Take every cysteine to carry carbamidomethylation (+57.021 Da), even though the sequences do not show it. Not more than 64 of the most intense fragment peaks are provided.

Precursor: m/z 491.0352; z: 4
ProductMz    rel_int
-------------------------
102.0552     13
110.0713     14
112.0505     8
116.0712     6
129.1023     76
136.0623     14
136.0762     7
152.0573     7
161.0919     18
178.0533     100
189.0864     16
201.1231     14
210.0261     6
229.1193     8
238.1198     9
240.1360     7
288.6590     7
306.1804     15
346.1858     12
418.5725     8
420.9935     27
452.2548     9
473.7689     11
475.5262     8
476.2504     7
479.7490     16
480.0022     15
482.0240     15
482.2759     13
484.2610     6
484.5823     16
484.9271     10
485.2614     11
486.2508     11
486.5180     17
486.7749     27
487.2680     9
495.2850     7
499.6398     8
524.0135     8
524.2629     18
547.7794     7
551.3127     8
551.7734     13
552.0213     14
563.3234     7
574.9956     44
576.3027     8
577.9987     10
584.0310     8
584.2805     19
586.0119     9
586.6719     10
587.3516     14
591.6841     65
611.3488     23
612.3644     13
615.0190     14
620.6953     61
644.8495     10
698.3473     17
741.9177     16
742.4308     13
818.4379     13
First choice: TSSSRAVVVKKIETRDGK
Confidence in the match: probable
Chemical formula: C82H149N27O28; Theoretical neutral mass: 1960.1065 Da; Bonds covered: 7 of 17; Taxon: Homo sapiens; Residues whose order the peaks leave open: S3-V8, V9-K10, I12-E13, T14-D16, G17-K18
What each peak is: 102.0552 imm(E), 129.1023 y1-H2O, 161.0919 a2, 189.0864 b2, 288.6590 y5^2+, 473.7689 y8^2+, 486.7749 prec-NH3^4+, 586.6719 b16^3+, 587.3516 y10^2+, 591.6841 y16^3+, 620.6953 y17^3+, 818.4379 y7

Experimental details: The sample material stems from Homo sapiens. Human ileum-derived organoids with doxycycline-inducible NEUROG3 were differentiated into enteroendocrine cells to study prohormone processing. CRISPR-Cas9 knockouts of hormone-processing proteases (PCSK1, PCSK2, PCSK1/PCSK2, CPE, CPB1 and others) were compared with parental and wild-type sibling clones by peptidomics of intracellular lysates and stimulated secretomes, in technical triplicates. Recorded for this sample: genotype: CPE knockout. Digestion: none; peptides measured without protease treatment. MS used: Orbitrap Exploris 480.